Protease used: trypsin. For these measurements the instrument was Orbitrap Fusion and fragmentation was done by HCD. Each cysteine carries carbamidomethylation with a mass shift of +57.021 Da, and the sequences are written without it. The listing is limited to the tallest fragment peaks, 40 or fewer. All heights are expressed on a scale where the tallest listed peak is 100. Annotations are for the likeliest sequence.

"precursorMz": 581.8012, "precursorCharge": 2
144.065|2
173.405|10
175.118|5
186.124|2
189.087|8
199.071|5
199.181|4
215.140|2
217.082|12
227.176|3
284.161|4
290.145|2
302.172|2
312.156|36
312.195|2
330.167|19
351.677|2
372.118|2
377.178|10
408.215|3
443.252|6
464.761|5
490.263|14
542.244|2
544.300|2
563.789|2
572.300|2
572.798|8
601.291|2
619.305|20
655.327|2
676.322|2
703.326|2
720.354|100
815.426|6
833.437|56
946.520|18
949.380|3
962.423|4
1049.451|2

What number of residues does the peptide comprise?
Residues: 10.

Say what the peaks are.
y1 +R 175.12, y2 +D 290.15, y3 +S 377.18, y4 +L 490.26, y5 +E 619.31, y6 +T 720.35, y7 +L 833.44, y8 +L 946.52, b2 +DT 217.08, b3 +L 330.17, b4 +L 443.25, b5 +T 544.30, y5-18 601.29, y6-17 703.33, y6-18^2+ 351.68, y7-18 815.43, y7-18^2+ 408.22, y8-18^2+ 464.76, b2-18 199.07, b3-18 312.16, b6-18 655.33, a2 189.09, a3 302.17, precursor-18^2+ 572.80, internal LL-28 199.18, internal TL 215.14, internal LL 227.18

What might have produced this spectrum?
DTLLTELSDR, confident

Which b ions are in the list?
b2, b3, b4 and b5.

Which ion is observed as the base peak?
The identity of the m/z 720.354 peak is y6: the last 6 residues (TELSDR), charge 1+.

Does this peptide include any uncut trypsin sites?
The peptide contains none.